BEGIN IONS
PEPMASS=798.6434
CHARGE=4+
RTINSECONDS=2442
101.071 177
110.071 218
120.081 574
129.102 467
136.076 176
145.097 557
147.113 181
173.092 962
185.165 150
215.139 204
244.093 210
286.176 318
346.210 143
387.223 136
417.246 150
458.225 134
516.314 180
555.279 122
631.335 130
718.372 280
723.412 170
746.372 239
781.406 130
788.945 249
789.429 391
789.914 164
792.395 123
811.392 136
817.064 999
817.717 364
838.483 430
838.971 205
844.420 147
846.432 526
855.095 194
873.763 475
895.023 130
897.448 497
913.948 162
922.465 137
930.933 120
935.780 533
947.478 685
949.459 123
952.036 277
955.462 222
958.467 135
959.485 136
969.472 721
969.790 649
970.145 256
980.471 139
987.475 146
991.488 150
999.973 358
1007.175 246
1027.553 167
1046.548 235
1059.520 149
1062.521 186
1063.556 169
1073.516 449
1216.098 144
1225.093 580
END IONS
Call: TALTDAGLPDIGEHLVGQTAFVTGASDVAGAAK and a calcium ion in place of two protons (+37.947 Da), position not fixed by the fragments
Confidence: 90%
Protein match: Large ribosomal subunit protein uL10 (rplJ, B2UQY4)
Taxon: Akkermansia muciniphila
Measured neutral mass: 3190.544 Da
Annotation:
101.071,immonium Q
110.071,immonium H
120.081,immonium F
129.102,y1-H2O
145.097,y3++
147.113,y1
173.092,b2
215.139,internal LT
244.093,internal DAG
286.176,b3
346.210,y4
387.223,b4
417.246,y5
516.314,y6
555.279,b6-H2O
631.335,y7
718.372,y8
746.372,y23+++
817.064,y25+++
846.432,y10
873.763,y27+++
897.448,y28+++
913.948,b18++
935.780,y29+++
947.478,y11
955.462,b10
969.472,y30+++
999.973,b20++
1007.175,y31+++
1046.548,y12
1062.521,y22++
1073.516,b21++
1216.098,y25-H2O++
1225.093,y25++

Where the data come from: The material is from Akkermansia muciniphila ATCC BAA-835. Recorded for this sample: strain: MucT (ATCC BAA-835); material: cells; medium: basal medium; treatment: vehicle control; time: 21 h. The protein sample was treated with trypsin for digestion. Acquisition: HCD on Orbitrap Exploris 480.